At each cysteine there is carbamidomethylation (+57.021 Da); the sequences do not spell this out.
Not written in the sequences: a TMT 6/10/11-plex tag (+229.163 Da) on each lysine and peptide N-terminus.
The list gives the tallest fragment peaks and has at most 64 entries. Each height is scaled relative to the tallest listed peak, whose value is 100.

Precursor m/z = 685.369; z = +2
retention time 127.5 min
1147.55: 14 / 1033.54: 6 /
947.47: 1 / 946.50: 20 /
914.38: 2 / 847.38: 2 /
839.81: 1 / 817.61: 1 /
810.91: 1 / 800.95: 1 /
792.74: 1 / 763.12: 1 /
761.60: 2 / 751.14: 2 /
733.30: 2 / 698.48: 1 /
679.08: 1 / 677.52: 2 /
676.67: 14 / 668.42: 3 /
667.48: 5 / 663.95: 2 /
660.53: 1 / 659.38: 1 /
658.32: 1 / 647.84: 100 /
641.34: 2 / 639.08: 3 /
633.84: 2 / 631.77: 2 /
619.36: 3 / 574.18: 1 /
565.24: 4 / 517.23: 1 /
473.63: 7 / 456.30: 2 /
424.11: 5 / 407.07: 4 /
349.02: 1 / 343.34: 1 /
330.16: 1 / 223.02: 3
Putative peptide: LLYNNVSNFG
Confidence in the match: 99%
PTMs: only the fixed ones
Formula: C60[13C]4H97N14[15N]O18
Intensity explained: 27%
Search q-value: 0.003
Protein: Clathrin heavy chain 1 (CLTC, Q00610)
Protein's organism: Homo sapiens
Measured neutral mass: 1368.723 Da
Order not shown by the fragments: L1-L2, F9-G10
Marked peaks:
1147.55: 14 [b8] / 1033.54: 6 [b7] /
947.47: 1 [b6 iso1] / 946.50: 20 [b6] /
914.38: 2 [y8] / 847.38: 2 [b5] /
839.81: 1 [?] / 817.61: 1 [?] /
810.91: 1 [?] / 800.95: 1 [?] /
792.74: 1 [?] / 763.12: 1 [?] /
761.60: 2 [?] / 751.14: 2 [y7] /
733.30: 2 [?] / 698.48: 1 [?] /
679.08: 1 [?] / 677.52: 2 [?] /
676.67: 14 [?] / 668.42: 3 [?] /
667.48: 5 [?] / 663.95: 2 [?] /
660.53: 1 [?] / 659.38: 1 [?] /
658.32: 1 [?] / 647.84: 100 [?] /
641.34: 2 [?] / 639.08: 3 [?] /
633.84: 2 [?] / 631.77: 2 [?] /
619.36: 3 [b3] / 574.18: 1 [?] /
565.24: 4 [?] / 517.23: 1 [?] /
473.63: 7 [?] / 456.30: 2 [?] /
424.11: 5 [y4] / 407.07: 4 [y4-17] /
349.02: 1 [?] / 343.34: 1 [?] /
330.16: 1 [?] / 223.02: 3 [y2]

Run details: Derived from Homo sapiens. Enzymatic digestion was performed using trypsin. The fragmentation method was CID, and the measurements were made on Orbitrap Fusion. Fragment masses are of low resolution, good to about 0.5 m/z.